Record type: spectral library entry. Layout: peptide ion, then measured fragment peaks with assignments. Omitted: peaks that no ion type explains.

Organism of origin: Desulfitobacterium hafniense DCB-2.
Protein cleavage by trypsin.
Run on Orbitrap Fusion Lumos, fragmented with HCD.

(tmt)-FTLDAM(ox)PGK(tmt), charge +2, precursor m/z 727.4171
m/z: 230.172 | I: 999 "whole tag"
m/z: 695.416 | I: 691 "prec-CH4SO^2"
m/z: 530.355 | I: 529 "y3"
m/z: 706.403 | I: 492 "b4"
m/z: 777.440 | I: 206 "b5"
m/z: 684.429 | I: 197 "y5-CH4SO"
m/z: 860.478 | I: 172 "b6-CH4SO"
m/z: 478.291 | I: 162 "b2"
m/z: 349.247 | I: 131 "a1"
m/z: 376.279 | I: 130 "y1"
m/z: 377.242 | I: 129 "b1"
m/z: 613.392 | I: 126 "y4-CH4SO"
m/z: 678.408 | I: 101 "a4"
m/z: 1013.589 | I: 97 "y8-CH4SO"
m/z: 591.374 | I: 95 "b3"
m/z: 433.301 | I: 68 "y2"
m/z: 799.458 | I: 67 "y6-CH4SO"
m/z: 450.295 | I: 46 "a2"
m/z: 563.380 | I: 36 "a3"
m/z: 912.542 | I: 33 "y7-CH4SO"
Assignment confidence: 99%